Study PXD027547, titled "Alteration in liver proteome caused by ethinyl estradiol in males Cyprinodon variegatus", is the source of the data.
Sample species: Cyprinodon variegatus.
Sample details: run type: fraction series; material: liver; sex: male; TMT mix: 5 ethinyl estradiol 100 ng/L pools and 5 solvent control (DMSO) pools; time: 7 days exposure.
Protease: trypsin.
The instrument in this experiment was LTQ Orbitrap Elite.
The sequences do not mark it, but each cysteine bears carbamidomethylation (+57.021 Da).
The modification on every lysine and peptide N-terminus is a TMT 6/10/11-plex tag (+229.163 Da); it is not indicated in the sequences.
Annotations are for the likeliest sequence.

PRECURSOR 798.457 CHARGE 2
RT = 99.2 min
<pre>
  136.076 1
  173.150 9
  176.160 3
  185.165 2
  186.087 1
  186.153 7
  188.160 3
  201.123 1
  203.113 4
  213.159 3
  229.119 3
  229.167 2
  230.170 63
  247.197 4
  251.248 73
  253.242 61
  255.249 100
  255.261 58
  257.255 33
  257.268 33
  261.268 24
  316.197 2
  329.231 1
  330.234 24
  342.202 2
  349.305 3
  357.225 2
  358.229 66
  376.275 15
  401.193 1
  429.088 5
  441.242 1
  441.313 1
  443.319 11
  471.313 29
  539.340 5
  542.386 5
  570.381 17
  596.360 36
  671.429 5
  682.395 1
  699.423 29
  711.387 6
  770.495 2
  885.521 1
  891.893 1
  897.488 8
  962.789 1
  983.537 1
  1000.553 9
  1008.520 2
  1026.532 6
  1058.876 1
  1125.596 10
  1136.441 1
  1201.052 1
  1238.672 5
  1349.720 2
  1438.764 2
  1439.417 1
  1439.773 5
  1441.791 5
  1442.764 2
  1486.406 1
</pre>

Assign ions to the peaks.
y1 +K: 376.275
y2 +Y: 539.340
y3 +G: 596.360
y4 +D: 711.387
y6 +VS: 897.488
y7 +E: 1026.532
y8 +V: 1125.596
y9 +I: 1238.672
b1 +Q: 358.229
b2 +I: 471.313
b3 +V: 570.381
b4 +E: 699.423
b6 +VS: 885.521
b7 +D: 1000.553
y7-H2O: 1008.520
b4-NH3: 682.395
a1: 330.234
a2: 443.319
a3: 542.386
a4: 671.429
internal IVE: 342.202
immonium Y: 136.076
tag ion: 230.170

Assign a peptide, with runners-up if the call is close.
1. QIVEVSDGYK (99%)